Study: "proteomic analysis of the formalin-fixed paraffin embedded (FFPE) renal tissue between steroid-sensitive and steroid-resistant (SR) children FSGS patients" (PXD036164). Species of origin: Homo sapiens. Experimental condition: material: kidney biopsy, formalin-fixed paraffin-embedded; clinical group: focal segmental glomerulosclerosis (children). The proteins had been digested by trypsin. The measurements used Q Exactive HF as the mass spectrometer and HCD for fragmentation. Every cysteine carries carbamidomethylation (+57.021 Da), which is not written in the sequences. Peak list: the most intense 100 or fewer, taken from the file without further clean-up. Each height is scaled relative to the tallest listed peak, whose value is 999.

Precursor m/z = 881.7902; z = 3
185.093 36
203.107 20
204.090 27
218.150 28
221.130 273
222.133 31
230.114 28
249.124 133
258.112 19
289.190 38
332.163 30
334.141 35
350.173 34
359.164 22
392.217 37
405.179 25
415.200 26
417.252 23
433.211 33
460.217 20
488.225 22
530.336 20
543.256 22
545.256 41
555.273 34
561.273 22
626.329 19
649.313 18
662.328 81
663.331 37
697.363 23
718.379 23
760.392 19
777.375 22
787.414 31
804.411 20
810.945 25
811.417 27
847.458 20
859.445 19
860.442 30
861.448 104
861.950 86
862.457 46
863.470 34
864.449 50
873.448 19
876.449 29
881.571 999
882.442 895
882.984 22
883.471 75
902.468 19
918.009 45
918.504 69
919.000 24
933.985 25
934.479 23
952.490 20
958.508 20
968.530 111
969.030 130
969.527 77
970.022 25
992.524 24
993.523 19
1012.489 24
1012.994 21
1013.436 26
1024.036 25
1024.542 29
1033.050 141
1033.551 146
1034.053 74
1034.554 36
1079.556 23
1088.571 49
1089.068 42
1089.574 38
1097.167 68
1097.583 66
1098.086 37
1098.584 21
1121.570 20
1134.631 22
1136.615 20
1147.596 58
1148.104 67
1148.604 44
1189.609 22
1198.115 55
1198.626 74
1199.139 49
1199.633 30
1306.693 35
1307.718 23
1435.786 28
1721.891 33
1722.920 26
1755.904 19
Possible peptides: {"TFTTQETITNAETAK(me)EWFLQAAK": "85%", "none of these": "15%"}
Theoretical neutral mass: 2642.3228 Da; Backbone bonds with an ion: 14 of 22; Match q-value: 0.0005; From protein: Glucose-6-phosphate isomerase (GPI, P06744); Taxon: Homo sapiens; Neutral mass: 2642.349 Da; Residues whose order the peaks leave open: T1-F2, T4-Q5, T9-A11, T13-A14, E16-F18, A22-K23
Peaks accounted for:
218.150,y2
221.130,a2
222.133,a2 13C
230.114,int(TQ)
249.124,b2
289.190,y3
332.163,b3-H2O
350.173,b3
417.252,y4
433.211,b4-H2O
530.336,y5
561.273,b5-H2O
718.379,y12 2+
861.448,y15 2+
861.950,y15 2+ 13C
862.457,y15 2+ 13C2
918.009,y16 2+
918.504,y16 2+ 13C
919.000,y16 2+ 13C2
968.530,y17 2+
969.030,y17 2+ 13C
969.527,y17 2+ 13C2
970.022,y17 2+ 13C3
992.524,y8
993.523,y8 13C
1024.036,y18-H2O 2+
1024.542,y18-H2O 2+ 13C
1033.050,y18 2+
1033.551,y18 2+ 13C
1034.053,y18 2+ 13C2
1034.554,y18 2+ 13C3
1088.571,y19-NH3 2+
1089.068,y19-NH3 2+ 13C
1089.574,y19-NH3 2+ 13C2
1134.631,y9
1147.596,y20 2+
1148.104,y20 2+ 13C
1148.604,y20 2+ 13C2
1189.609,y21-NH3 2+
1198.115,y21 2+
1198.626,y21 2+ 13C
1306.693,y11
1435.786,y12
1721.891,y15